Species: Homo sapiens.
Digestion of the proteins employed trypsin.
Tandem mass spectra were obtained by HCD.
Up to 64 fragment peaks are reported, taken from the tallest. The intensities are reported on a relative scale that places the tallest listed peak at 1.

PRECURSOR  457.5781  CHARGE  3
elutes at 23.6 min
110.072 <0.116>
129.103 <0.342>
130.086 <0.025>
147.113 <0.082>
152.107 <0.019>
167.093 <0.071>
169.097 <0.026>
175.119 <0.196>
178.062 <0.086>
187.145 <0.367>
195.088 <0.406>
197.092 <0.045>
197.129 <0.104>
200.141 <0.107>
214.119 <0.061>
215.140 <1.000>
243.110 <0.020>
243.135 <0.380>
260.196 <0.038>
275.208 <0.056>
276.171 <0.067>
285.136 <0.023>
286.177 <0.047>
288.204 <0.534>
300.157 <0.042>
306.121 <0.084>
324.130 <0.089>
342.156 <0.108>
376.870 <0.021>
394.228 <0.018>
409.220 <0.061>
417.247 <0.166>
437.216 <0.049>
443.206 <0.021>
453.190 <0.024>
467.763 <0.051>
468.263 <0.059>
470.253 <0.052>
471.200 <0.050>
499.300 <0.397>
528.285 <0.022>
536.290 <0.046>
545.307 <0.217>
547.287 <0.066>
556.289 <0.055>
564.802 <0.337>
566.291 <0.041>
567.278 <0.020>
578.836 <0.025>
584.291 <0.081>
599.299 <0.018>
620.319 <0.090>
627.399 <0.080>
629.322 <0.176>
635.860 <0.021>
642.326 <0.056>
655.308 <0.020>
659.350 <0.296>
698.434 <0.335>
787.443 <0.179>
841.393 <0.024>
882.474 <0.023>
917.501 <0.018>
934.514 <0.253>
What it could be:
1) LEGHFKNQELR, probability 99%
Modifications: none
Backbone bonds with an ion: 10 of 10
Residues the ladder does not order: none
Labelled peaks:
110.072 <0.116> = imm(H)
129.103 <0.342> = ?
130.086 <0.025> = ?
147.113 <0.082> = ?
152.107 <0.019> = ?
167.093 <0.071> = internal-GH-CO
169.097 <0.026> = ?
175.119 <0.196> = y1
178.062 <0.086> = ?
187.145 <0.367> = ?
195.088 <0.406> = internal-GH
197.092 <0.045> = ?
197.129 <0.104> = ?
200.141 <0.107> = ?
214.119 <0.061> = ?
215.140 <1.000> = a2
243.110 <0.020> = internal-NQ
243.135 <0.380> = b2
260.196 <0.038> = ?
275.208 <0.056> = ?
276.171 <0.067> = internal-FK
285.136 <0.023> = internal-HF
286.177 <0.047> = ?
288.204 <0.534> = y2
300.157 <0.042> = b3
306.121 <0.084> = internal-EGH-H2O
324.130 <0.089> = internal-EGH
342.156 <0.108> = internal-GHF
376.870 <0.021> = y9(3+)
394.228 <0.018> = y6(2+)
409.220 <0.061> = a4
417.247 <0.166> = y3
437.216 <0.049> = b4
443.206 <0.021> = ?
453.190 <0.024> = ?
467.763 <0.051> = y7(2+)
468.263 <0.059> = y7(2+) iso1
470.253 <0.052> = internal-GHFK
471.200 <0.050> = internal-EGHF
499.300 <0.397> = ?
528.285 <0.022> = y4-NH3
536.290 <0.046> = y8(2+)
545.307 <0.217> = y4
547.287 <0.066> = ?
556.289 <0.055> = y9-NH3(2+)
564.802 <0.337> = y9(2+)
566.291 <0.041> = ?
567.278 <0.020> = ?
578.836 <0.025> = ?
584.291 <0.081> = b5
599.299 <0.018> = ?
620.319 <0.090> = y10-H2O(2+)
627.399 <0.080> = ?
629.322 <0.176> = y10(2+)
635.860 <0.021> = ?
642.326 <0.056> = y5-NH3
655.308 <0.020> = ?
659.350 <0.296> = y5
698.434 <0.335> = ?
787.443 <0.179> = y6
841.393 <0.024> = ?
882.474 <0.023> = ?
917.501 <0.018> = ?
934.514 <0.253> = y7